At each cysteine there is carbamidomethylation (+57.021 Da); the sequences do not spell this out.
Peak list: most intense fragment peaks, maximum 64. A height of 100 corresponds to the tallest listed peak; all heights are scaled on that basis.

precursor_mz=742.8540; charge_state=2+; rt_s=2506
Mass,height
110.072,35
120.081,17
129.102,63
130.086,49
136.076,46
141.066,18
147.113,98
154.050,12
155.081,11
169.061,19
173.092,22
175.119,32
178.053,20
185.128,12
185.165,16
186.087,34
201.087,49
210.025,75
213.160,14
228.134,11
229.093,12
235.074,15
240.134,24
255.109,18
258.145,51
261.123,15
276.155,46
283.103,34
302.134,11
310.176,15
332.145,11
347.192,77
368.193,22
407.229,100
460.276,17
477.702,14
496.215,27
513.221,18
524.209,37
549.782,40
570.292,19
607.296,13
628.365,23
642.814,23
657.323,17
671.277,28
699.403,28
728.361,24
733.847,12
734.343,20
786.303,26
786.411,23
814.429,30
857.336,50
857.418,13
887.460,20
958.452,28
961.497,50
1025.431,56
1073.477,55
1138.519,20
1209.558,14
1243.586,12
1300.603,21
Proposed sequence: AEADHFDAPAIAEK
Match probability: 99%
PTMs: none | Elemental formula: C65H97N17O23 | Share of listed intensity explained: 58% | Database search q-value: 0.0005 | Protein match: Spectrin alpha chain (PLOB_00023024, A0ABN8NM60) | Position in protein: 748-761 | Organism: Porites lobata | Precursor neutral mass: 1483.693 Da | Termini: one end was not made by the enzyme | Order not fixed by the main ion series: A1-E2
What each peak is: [(147.113, "y1"), (347.192, "y3"), (129.102, "y1-H2O"), (1025.431, "b10"), (258.145, "y2-H2O"), (961.497, "y9"), (857.336, "b8"), (130.086, "y1-NH3"), (201.087, "b2"), (276.155, "y2"), (549.782, "y10++"), (524.209, "b5"), (110.072, "imm(H)"), (814.429, "y8"), (699.403, "y7"), (671.277, "b6"), (496.215, "a5"), (786.303, "b7"), (240.134, "int APA"), (628.365, "y6"), (642.814, "y12++"), (173.092, "a2"), (1138.519, "b11"), (734.343, "parent-NH3++"), (513.221, "b10++"), (460.276, "y4"), (120.081, "imm(F)"), (1209.558, "b12"), (477.702, "b9++"), (607.296, "y11++"), (733.847, "parent-H2O++"), (185.128, "int AI")]

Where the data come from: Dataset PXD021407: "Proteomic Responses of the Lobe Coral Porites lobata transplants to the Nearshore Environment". Sample organism: Porites lobata. The digestion used trypsin. The fragmentation method was HCD, and the measurements were made on Q Exactive.